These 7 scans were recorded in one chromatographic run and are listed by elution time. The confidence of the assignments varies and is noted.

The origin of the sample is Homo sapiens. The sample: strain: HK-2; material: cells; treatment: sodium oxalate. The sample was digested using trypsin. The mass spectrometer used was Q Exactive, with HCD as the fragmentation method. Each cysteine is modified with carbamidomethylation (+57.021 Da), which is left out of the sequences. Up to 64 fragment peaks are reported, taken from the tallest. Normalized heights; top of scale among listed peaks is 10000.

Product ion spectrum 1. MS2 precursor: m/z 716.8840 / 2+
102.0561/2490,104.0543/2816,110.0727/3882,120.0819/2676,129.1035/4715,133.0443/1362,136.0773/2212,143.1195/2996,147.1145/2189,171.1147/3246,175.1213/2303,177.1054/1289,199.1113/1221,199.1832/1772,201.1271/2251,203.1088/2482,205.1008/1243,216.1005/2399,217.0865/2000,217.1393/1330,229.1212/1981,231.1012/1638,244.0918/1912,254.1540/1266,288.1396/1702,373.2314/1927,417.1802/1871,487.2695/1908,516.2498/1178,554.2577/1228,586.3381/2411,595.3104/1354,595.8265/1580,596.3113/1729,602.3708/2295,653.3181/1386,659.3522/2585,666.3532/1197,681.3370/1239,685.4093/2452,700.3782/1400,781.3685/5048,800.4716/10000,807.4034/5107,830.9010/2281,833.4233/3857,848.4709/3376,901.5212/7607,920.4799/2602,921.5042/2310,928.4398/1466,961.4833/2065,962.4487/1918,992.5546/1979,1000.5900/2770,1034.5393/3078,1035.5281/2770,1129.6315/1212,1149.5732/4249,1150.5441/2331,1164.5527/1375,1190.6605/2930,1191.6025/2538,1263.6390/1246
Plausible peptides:
- GIIDGEYVVNPTR (high, 99%)
Assigned peaks:
102.0561/2490 E immonium,104.0543/2816 n/a,110.0727/3882 n/a,120.0819/2676 n/a,129.1035/4715 n/a,133.0443/1362 n/a,136.0773/2212 Y immonium,143.1195/2996 a2,147.1145/2189 n/a,171.1147/3246 b2,175.1213/2303 y1,177.1054/1289 n/a,199.1113/1221 n/a,199.1832/1772 n/a,201.1271/2251 n/a,203.1088/2482 n/a,205.1008/1243 n/a,216.1005/2399 n/a,217.0865/2000 n/a,217.1393/1330 n/a,229.1212/1981 n/a,231.1012/1638 n/a,244.0918/1912 n/a,254.1540/1266 n/a,288.1396/1702 n/a,373.2314/1927 n/a,417.1802/1871 n/a,487.2695/1908 y4,516.2498/1178 n/a,554.2577/1228 n/a,586.3381/2411 y5,595.3104/1354 n/a,595.8265/1580 n/a,596.3113/1729 n/a,602.3708/2295 n/a,653.3181/1386 n/a,659.3522/2585 n/a,666.3532/1197 n/a,681.3370/1239 n/a,685.4093/2452 y6,700.3782/1400 n/a,781.3685/5048 n/a,800.4716/10000 n/a,807.4034/5107 n/a,830.9010/2281 n/a,833.4233/3857 n/a,848.4709/3376 y7,901.5212/7607 n/a,920.4799/2602 n/a,921.5042/2310 n/a,928.4398/1466 n/a,961.4833/2065 n/a,962.4487/1918 n/a,992.5546/1979 n/a,1000.5900/2770 n/a,1034.5393/3078 y9,1035.5281/2770 n/a,1129.6315/1212 n/a,1149.5732/4249 y10,1150.5441/2331 n/a,1164.5527/1375 n/a,1190.6605/2930 n/a,1191.6025/2538 n/a,1263.6390/1246 n/a

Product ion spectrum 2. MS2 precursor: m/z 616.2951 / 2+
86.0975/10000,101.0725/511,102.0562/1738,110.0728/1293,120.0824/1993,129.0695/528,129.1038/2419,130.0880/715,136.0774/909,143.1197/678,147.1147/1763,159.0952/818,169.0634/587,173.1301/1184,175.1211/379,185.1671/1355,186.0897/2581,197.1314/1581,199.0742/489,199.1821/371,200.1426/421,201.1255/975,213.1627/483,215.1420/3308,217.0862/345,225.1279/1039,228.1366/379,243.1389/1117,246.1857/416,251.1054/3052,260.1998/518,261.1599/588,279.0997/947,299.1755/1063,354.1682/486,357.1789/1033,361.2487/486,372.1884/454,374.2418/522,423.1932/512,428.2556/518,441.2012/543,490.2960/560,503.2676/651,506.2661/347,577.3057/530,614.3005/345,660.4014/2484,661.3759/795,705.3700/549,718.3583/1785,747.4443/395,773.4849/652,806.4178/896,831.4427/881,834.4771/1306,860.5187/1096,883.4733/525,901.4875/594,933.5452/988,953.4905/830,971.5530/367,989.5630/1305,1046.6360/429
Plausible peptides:
- DYFTQAMEVK (high, 98%)
Assigned peaks:
86.0975/10000 n/a,101.0725/511 Q immonium,102.0562/1738 E immonium,110.0728/1293 n/a,120.0824/1993 F immonium,129.0695/528 n/a,129.1038/2419 y1-H2O,130.0880/715 y1-NH3,136.0774/909 Y immonium,143.1197/678 n/a,147.1147/1763 y1,159.0952/818 n/a,169.0634/587 n/a,173.1301/1184 n/a,175.1211/379 n/a,185.1671/1355 n/a,186.0897/2581 n/a,197.1314/1581 n/a,199.0742/489 n/a,199.1821/371 n/a,200.1426/421 n/a,201.1255/975 n/a,213.1627/483 n/a,215.1420/3308 n/a,217.0862/345 n/a,225.1279/1039 n/a,228.1366/379 n/a,243.1389/1117 n/a,246.1857/416 y2,251.1054/3052 a2,260.1998/518 n/a,261.1599/588 n/a,279.0997/947 b2,299.1755/1063 n/a,354.1682/486 n/a,357.1789/1033 n/a,361.2487/486 n/a,372.1884/454 n/a,374.2418/522 n/a,423.1932/512 n/a,428.2556/518 n/a,441.2012/543 n/a,490.2960/560 n/a,503.2676/651 n/a,506.2661/347 y4,577.3057/530 y5,614.3005/345 n/a,660.4014/2484 n/a,661.3759/795 n/a,705.3700/549 y6,718.3583/1785 n/a,747.4443/395 n/a,773.4849/652 n/a,806.4178/896 y7,831.4427/881 n/a,834.4771/1306 n/a,860.5187/1096 n/a,883.4733/525 n/a,901.4875/594 n/a,933.5452/988 n/a,953.4905/830 y8,971.5530/367 n/a,989.5630/1305 n/a,1046.6360/429 n/a

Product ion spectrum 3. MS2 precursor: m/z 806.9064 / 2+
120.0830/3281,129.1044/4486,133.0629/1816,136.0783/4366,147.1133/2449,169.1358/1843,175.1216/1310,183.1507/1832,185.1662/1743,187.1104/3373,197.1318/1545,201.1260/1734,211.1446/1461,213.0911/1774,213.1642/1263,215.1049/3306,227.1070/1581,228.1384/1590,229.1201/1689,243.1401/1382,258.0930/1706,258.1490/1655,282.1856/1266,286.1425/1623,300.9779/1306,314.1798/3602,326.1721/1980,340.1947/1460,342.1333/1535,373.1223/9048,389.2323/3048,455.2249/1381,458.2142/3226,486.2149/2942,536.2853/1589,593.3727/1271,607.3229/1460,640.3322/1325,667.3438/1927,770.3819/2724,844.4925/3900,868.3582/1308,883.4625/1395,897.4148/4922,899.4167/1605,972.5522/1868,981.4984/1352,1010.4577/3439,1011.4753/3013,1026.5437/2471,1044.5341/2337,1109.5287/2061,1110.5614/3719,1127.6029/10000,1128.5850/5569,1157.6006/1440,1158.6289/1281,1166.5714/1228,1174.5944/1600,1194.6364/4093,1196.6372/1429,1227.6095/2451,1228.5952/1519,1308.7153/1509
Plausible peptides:
- CPDLPFIYAFGGQK (high, 99%)
Assigned peaks:
120.0830/3281 F immonium,129.1044/4486 y1-H2O,133.0629/1816 n/a,136.0783/4366 Y immonium,147.1133/2449 y1,169.1358/1843 n/a,175.1216/1310 n/a,183.1507/1832 n/a,185.1662/1743 n/a,187.1104/3373 n/a,197.1318/1545 n/a,201.1260/1734 n/a,211.1446/1461 n/a,213.0911/1774 n/a,213.1642/1263 n/a,215.1049/3306 n/a,227.1070/1581 n/a,228.1384/1590 n/a,229.1201/1689 n/a,243.1401/1382 n/a,258.0930/1706 b2,258.1490/1655 y2-NH3,282.1856/1266 n/a,286.1425/1623 n/a,300.9779/1306 n/a,314.1798/3602 n/a,326.1721/1980 internal-PDL,340.1947/1460 n/a,342.1333/1535 n/a,373.1223/9048 b3,389.2323/3048 n/a,455.2249/1381 n/a,458.2142/3226 n/a,486.2149/2942 n/a,536.2853/1589 y5,593.3727/1271 n/a,607.3229/1460 y6,640.3322/1325 n/a,667.3438/1927 n/a,770.3819/2724 y7,844.4925/3900 n/a,868.3582/1308 n/a,883.4625/1395 y8,897.4148/4922 n/a,899.4167/1605 n/a,972.5522/1868 n/a,981.4984/1352 n/a,1010.4577/3439 n/a,1011.4753/3013 n/a,1026.5437/2471 n/a,1044.5341/2337 n/a,1109.5287/2061 n/a,1110.5614/3719 y10-NH3,1127.6029/10000 y10,1128.5850/5569 n/a,1157.6006/1440 n/a,1158.6289/1281 n/a,1166.5714/1228 n/a,1174.5944/1600 n/a,1194.6364/4093 n/a,1196.6372/1429 n/a,1227.6095/2451 n/a,1228.5952/1519 n/a,1308.7153/1509 n/a

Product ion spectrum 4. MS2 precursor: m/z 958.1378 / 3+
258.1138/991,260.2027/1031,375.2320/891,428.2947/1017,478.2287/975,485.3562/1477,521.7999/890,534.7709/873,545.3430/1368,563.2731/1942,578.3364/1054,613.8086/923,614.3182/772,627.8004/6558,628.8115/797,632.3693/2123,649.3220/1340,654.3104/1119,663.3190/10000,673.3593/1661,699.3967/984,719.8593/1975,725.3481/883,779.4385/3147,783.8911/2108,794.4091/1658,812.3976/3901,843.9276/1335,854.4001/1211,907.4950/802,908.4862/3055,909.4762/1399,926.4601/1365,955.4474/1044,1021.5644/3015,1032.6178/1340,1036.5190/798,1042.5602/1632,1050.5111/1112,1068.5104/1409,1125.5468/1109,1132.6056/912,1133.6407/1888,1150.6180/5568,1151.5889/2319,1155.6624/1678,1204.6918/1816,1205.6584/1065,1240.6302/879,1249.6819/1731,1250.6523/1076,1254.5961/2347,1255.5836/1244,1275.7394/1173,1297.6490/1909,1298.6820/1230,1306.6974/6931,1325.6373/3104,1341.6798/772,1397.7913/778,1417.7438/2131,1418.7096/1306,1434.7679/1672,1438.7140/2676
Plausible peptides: none found

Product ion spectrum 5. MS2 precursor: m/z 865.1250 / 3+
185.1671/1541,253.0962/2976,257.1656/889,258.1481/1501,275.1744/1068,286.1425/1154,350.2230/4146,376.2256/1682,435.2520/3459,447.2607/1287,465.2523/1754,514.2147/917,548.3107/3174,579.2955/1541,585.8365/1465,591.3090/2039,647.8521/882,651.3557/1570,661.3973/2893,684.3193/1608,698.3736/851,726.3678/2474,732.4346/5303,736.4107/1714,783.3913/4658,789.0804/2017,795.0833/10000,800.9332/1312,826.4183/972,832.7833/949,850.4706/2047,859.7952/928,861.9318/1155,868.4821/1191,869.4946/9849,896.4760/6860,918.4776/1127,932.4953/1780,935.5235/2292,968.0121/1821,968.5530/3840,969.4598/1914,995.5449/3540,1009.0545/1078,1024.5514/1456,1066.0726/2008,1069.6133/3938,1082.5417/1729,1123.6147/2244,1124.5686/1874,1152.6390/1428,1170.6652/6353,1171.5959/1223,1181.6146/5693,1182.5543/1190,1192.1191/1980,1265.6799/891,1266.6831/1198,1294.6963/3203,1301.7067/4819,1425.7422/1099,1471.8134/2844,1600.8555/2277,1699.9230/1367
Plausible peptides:
- GCGAAPGRTLHFTAAVPAGHNKWSK via the M+2 peak (low, 45%)
- another sequence or form (low, 55%)
Assigned peaks:
185.1671/1541 n/a,253.0962/2976 n/a,257.1656/889 n/a,258.1481/1501 n/a,275.1744/1068 n/a,286.1425/1154 n/a,350.2230/4146 n/a,376.2256/1682 n/a,435.2520/3459 n/a,447.2607/1287 n/a,465.2523/1754 n/a,514.2147/917 b6,548.3107/3174 y4,579.2955/1541 n/a,585.8365/1465 n/a,591.3090/2039 n/a,647.8521/882 n/a,651.3557/1570 n/a,661.3973/2893 n/a,684.3193/1608 n/a,698.3736/851 n/a,726.3678/2474 b15-NH3^2,732.4346/5303 n/a,736.4107/1714 n/a,783.3913/4658 n/a,789.0804/2017 n/a,795.0833/10000 n/a,800.9332/1312 n/a,826.4183/972 n/a,832.7833/949 n/a,850.4706/2047 n/a,859.7952/928 n/a,861.9318/1155 n/a,868.4821/1191 n/a,869.4946/9849 n/a,896.4760/6860 n/a,918.4776/1127 n/a,932.4953/1780 n/a,935.5235/2292 n/a,968.0121/1821 n/a,968.5530/3840 n/a,969.4598/1914 n/a,995.5449/3540 n/a,1009.0545/1078 n/a,1024.5514/1456 y9,1066.0726/2008 n/a,1069.6133/3938 n/a,1082.5417/1729 n/a,1123.6147/2244 y10,1124.5686/1874 n/a,1152.6390/1428 n/a,1170.6652/6353 n/a,1171.5959/1223 n/a,1181.6146/5693 n/a,1182.5543/1190 n/a,1192.1191/1980 n/a,1265.6799/891 y12,1266.6831/1198 y12+i,1294.6963/3203 n/a,1301.7067/4819 n/a,1425.7422/1099 n/a,1471.8134/2844 n/a,1600.8555/2277 n/a,1699.9230/1367 n/a

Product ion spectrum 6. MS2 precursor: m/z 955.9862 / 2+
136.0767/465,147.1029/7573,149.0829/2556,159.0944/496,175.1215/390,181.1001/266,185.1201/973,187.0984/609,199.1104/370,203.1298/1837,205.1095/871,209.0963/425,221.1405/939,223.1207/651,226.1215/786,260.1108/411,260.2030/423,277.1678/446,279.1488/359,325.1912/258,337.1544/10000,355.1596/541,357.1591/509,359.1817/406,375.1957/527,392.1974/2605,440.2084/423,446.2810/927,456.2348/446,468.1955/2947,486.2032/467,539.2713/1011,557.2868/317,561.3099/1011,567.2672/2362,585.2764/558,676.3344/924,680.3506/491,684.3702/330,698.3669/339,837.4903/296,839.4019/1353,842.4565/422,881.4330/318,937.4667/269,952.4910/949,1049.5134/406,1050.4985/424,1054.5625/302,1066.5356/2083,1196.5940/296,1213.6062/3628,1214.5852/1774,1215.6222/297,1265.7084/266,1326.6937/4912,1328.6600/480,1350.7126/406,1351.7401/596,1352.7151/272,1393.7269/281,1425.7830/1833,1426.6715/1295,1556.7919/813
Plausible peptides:
- EPQMVLFNLYDDWLK (high, 99%)
Assigned peaks:
136.0767/465 Y immonium,147.1029/7573 n/a,149.0829/2556 n/a,159.0944/496 W immonium,175.1215/390 n/a,181.1001/266 n/a,185.1201/973 n/a,187.0984/609 n/a,199.1104/370 a2,203.1298/1837 n/a,205.1095/871 n/a,209.0963/425 b2-H2O,221.1405/939 n/a,223.1207/651 n/a,226.1215/786 internal-PQ,260.1108/411 internal-QM,260.2030/423 y2,277.1678/446 n/a,279.1488/359 n/a,325.1912/258 n/a,337.1544/10000 b3-H2O,355.1596/541 b3,357.1591/509 n/a,359.1817/406 internal-QMV,375.1957/527 n/a,392.1974/2605 n/a,440.2084/423 n/a,446.2810/927 y3,456.2348/446 internal-PQMV,468.1955/2947 b4-H2O,486.2032/467 b4,539.2713/1011 n/a,557.2868/317 n/a,561.3099/1011 y4,567.2672/2362 b5-H2O,585.2764/558 b5,676.3344/924 y5,680.3506/491 b6-H2O,684.3702/330 n/a,698.3669/339 b6,837.4903/296 n/a,839.4019/1353 y6,842.4565/422 n/a,881.4330/318 n/a,937.4667/269 n/a,952.4910/949 y7,1049.5134/406 y8-NH3,1050.4985/424 n/a,1054.5625/302 b9-H2O,1066.5356/2083 y8,1196.5940/296 y9-NH3,1213.6062/3628 y9,1214.5852/1774 n/a,1215.6222/297 n/a,1265.7084/266 n/a,1326.6937/4912 y10,1328.6600/480 n/a,1350.7126/406 n/a,1351.7401/596 n/a,1352.7151/272 n/a,1393.7269/281 n/a,1425.7830/1833 y11,1426.6715/1295 n/a,1556.7919/813 y12

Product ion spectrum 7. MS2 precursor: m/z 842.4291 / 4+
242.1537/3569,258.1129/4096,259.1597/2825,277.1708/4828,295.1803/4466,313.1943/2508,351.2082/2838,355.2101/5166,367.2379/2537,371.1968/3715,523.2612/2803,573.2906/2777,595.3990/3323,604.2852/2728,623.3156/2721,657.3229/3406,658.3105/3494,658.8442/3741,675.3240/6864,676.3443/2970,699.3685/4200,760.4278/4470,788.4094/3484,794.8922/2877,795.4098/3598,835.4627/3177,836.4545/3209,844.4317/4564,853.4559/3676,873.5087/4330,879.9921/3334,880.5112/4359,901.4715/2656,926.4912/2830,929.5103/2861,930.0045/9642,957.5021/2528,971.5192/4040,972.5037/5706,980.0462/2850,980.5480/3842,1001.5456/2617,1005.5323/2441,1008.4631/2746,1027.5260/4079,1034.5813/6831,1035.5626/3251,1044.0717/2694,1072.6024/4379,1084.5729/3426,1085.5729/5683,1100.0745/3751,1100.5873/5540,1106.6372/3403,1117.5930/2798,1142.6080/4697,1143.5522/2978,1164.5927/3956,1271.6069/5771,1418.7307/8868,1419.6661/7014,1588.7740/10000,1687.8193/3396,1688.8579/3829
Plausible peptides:
- QSSAVMALQEASEAYLVGLFEDTNLCAIHAK (fairly high, 90%)
Assigned peaks:
242.1537/3569 n/a,258.1129/4096 n/a,259.1597/2825 n/a,277.1708/4828 n/a,295.1803/4466 n/a,313.1943/2508 n/a,351.2082/2838 n/a,355.2101/5166 y3,367.2379/2537 n/a,371.1968/3715 internal-LQE,523.2612/2803 n/a,573.2906/2777 n/a,595.3990/3323 n/a,604.2852/2728 b6,623.3156/2721 n/a,657.3229/3406 n/a,658.3105/3494 n/a,658.8442/3741 n/a,675.3240/6864 b7,676.3443/2970 n/a,699.3685/4200 y6,760.4278/4470 n/a,788.4094/3484 b8,794.8922/2877 y14^2,795.4098/3598 y7-NH3,835.4627/3177 n/a,836.4545/3209 n/a,844.4317/4564 y15^2,853.4559/3676 n/a,873.5087/4330 n/a,879.9921/3334 n/a,880.5112/4359 n/a,901.4715/2656 n/a,926.4912/2830 y8,929.5103/2861 n/a,930.0045/9642 n/a,957.5021/2528 n/a,971.5192/4040 n/a,972.5037/5706 n/a,980.0462/2850 n/a,980.5480/3842 n/a,1001.5456/2617 n/a,1005.5323/2441 n/a,1008.4631/2746 n/a,1027.5260/4079 y9,1034.5813/6831 n/a,1035.5626/3251 n/a,1044.0717/2694 n/a,1072.6024/4379 n/a,1084.5729/3426 n/a,1085.5729/5683 n/a,1100.0745/3751 n/a,1100.5873/5540 n/a,1106.6372/3403 n/a,1117.5930/2798 n/a,1142.6080/4697 n/a,1143.5522/2978 n/a,1164.5927/3956 n/a,1271.6069/5771 y11,1418.7307/8868 n/a,1419.6661/7014 n/a,1588.7740/10000 y14,1687.8193/3396 y15,1688.8579/3829 n/a